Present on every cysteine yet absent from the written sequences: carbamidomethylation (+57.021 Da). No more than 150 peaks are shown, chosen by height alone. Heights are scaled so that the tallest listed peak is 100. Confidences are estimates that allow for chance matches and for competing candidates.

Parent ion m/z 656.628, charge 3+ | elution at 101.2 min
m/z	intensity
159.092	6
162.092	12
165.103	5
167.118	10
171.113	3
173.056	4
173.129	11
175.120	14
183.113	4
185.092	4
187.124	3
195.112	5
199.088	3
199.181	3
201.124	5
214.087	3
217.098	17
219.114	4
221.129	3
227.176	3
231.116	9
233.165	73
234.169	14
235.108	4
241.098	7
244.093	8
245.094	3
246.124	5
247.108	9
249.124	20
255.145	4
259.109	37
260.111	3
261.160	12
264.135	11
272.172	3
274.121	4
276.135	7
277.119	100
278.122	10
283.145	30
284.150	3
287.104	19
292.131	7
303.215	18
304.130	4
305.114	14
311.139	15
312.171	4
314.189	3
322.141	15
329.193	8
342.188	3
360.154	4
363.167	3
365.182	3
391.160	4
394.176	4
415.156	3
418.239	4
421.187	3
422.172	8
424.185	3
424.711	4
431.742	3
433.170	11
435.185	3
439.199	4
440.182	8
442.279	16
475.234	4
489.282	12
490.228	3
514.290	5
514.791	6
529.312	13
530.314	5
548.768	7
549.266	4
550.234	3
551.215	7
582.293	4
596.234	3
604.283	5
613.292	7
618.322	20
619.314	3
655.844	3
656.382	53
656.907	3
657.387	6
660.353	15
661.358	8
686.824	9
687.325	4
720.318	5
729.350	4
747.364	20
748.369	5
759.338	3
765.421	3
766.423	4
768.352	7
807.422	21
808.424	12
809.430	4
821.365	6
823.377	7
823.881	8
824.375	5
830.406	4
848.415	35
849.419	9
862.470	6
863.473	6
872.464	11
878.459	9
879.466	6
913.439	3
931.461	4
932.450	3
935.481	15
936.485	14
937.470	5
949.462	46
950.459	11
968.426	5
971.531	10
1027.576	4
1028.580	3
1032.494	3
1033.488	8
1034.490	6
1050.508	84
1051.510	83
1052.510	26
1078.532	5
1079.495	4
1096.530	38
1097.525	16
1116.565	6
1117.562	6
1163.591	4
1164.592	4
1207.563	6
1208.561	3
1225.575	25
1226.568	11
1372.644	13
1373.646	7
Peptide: (ac)-DFQYFEFTTEEADRK
Match confidence: likely
Could also be: nothing close
Assignments: 303.22 -> y2, 418.24 -> y3, 489.28 -> y4, 618.32 -> y5, 747.36 -> y6, 848.42 -> y7, 424.71 -> y7 2+, 949.46 -> y8, 475.23 -> y8 2+, 1096.53 -> y9, 548.77 -> y9 2+, 1225.58 -> y10, 613.29 -> y10 2+, 1372.64 -> y11, 686.82 -> y11 2+, 768.35 -> y12 2+, 305.11 -> b2, 433.17 -> b3, 596.23 -> b4, 729.35 -> y6-H2O, 365.18 -> y6-H2O 2+, 830.41 -> y7-H2O, 1079.50 -> y9-NH3, 1207.56 -> y10-H2O, 604.28 -> y10-H2O 2+, 823.38 -> y13-H2O 2+, 287.10 -> b2-H2O, 277.12 -> a2, 422.17 -> YFE-H2O internal, 424.19 -> FEF internal, 439.20 -> FQY internal, 440.18 -> YFE internal, 278.12 -> a2 iso1, 549.27 -> y9 2+ iso1, 687.33 -> y11 2+ iso1, 748.37 -> y6 iso1, 823.88 -> y13-H2O 2+ iso1, 849.42 -> y7 iso1, 950.46 -> y8 iso1, 1097.53 -> y9 iso1, 1208.56 -> y10-H2O iso1, 1226.57 -> y10 iso1, 1373.65 -> y11 iso1

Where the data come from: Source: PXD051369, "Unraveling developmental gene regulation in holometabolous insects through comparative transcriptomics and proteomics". Sampled organism(s): Bombyx mori. Sample details: material: whole animal; time: pupa, day 3 post-pupation; stage: pupa. Digestion of the proteins employed trypsin. Measured on Orbitrap Exploris 480 (HCD).